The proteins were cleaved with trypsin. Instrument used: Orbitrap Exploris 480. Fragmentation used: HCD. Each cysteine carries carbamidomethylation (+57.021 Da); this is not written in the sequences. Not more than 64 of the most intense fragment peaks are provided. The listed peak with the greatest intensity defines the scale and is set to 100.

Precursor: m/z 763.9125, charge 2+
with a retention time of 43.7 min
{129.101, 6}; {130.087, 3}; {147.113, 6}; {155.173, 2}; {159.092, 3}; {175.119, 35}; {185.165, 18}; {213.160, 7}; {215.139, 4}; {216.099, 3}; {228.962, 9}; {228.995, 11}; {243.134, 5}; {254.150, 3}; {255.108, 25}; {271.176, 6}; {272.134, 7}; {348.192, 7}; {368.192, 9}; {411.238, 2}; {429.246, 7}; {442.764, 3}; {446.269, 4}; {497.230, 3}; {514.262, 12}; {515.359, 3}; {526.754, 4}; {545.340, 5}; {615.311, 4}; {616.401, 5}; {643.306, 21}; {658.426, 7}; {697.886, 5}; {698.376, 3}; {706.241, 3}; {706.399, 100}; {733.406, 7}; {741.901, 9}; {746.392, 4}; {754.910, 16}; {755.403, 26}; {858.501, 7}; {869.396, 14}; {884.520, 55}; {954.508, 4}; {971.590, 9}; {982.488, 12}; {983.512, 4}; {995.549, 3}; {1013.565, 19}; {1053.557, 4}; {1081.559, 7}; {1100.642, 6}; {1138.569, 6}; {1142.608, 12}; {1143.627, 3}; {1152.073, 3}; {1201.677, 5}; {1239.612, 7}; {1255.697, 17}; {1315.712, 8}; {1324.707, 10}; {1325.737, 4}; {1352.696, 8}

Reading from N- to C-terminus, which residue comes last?
Residue: arginine (R).

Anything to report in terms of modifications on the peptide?
No, there is none to report.

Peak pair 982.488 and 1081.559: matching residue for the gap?
The separation is 99.071, consistent with valine (V) at residue mass 99.068.

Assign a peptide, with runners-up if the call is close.
DRLEEPEIVGTIR
Assignment confidence: secure, 99%
Alternative assignments: none found

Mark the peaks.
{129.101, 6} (none); {130.087, 3} (none); {147.113, 6} (none); {155.173, 2} (none); {159.092, 3} (none); {175.119, 35} (y1); {185.165, 18} (internal-IV-CO); {213.160, 7} (internal-IV); {215.139, 4} (internal-TI); {216.099, 3} (none); {228.962, 9} (none); {228.995, 11} (none); {243.134, 5} (internal-LE); {254.150, 3} (none); {255.108, 25} (b2-NH3); {271.176, 6} (y2-NH3); {272.134, 7} (b2); {348.192, 7} (none); {368.192, 9} (b3-NH3); {411.238, 2} (none); {429.246, 7} (y4-NH3); {442.764, 3} (y8 2+); {446.269, 4} (y4); {497.230, 3} (b4-NH3); {514.262, 12} (b4); {515.359, 3} (none); {526.754, 4} (none); {545.340, 5} (y5); {615.311, 4} (a5); {616.401, 5} (none); {643.306, 21} (b5); {658.426, 7} (y6); {697.886, 5} (y12-NH3 2+); {698.376, 3} (none); {706.241, 3} (none); {706.399, 100} (y12 2+); {733.406, 7} (none); {741.901, 9} (none); {746.392, 4} (none); {754.910, 16} (prec-H2O 2+); {755.403, 26} (prec-NH3 2+); {858.501, 7} (none); {869.396, 14} (b7); {884.520, 55} (y8); {954.508, 4} (none); {971.590, 9} (none); {982.488, 12} (b8); {983.512, 4} (none); {995.549, 3} (y9-H2O); {1013.565, 19} (y9); {1053.557, 4} (a9); {1081.559, 7} (b9); {1100.642, 6} (none); {1138.569, 6} (b10); {1142.608, 12} (y10); {1143.627, 3} (none); {1152.073, 3} (none); {1201.677, 5} (none); {1239.612, 7} (b11); {1255.697, 17} (y11); {1315.712, 8} (none); {1324.707, 10} (a12); {1325.737, 4} (none); {1352.696, 8} (b12)

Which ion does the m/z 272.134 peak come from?
m/z 272.134 is b2: the first 2 residues (DR), charge 1+.

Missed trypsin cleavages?
It contains 1, located after R2.

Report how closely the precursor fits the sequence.
From the calculated m/z, 763.9123, an error of +0.3 ppm follows.